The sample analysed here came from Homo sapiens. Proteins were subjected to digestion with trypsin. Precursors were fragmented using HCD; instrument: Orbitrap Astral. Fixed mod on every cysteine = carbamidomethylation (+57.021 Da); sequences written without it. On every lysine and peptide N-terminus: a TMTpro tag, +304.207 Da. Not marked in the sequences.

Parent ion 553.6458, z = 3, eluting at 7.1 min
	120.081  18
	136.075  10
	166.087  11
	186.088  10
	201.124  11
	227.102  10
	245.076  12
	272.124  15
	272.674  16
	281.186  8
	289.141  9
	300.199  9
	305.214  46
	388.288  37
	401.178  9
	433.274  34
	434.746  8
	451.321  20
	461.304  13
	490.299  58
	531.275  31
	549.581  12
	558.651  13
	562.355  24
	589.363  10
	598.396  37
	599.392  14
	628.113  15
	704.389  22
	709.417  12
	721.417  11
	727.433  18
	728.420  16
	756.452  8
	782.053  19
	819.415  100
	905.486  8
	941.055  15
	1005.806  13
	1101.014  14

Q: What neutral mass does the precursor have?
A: The expression (m/z − 1.00728) × 3 evaluates to 1657.916 Da.

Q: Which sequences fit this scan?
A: {"QGVDDIEKF": "very high, 99%"}

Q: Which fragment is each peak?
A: immonium F at 120.08; y1 at 166.09; int GVD at 272.12; whole tag at 305.21; b1 at 433.27; b2 at 490.30; int EK at 562.36; b3 at 589.36; y2 at 598.40; b4 at 704.39; y3-H2O at 709.42; y3 at 727.43; b5 at 819.42

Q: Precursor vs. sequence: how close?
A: The deviation from the calculated m/z of 553.6464 is -1.0 ppm.

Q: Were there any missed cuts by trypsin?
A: Missed sites: 1, after K8.

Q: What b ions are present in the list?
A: b1, b2, b3, b4 and b5.

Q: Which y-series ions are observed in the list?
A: y1, y2 and y3.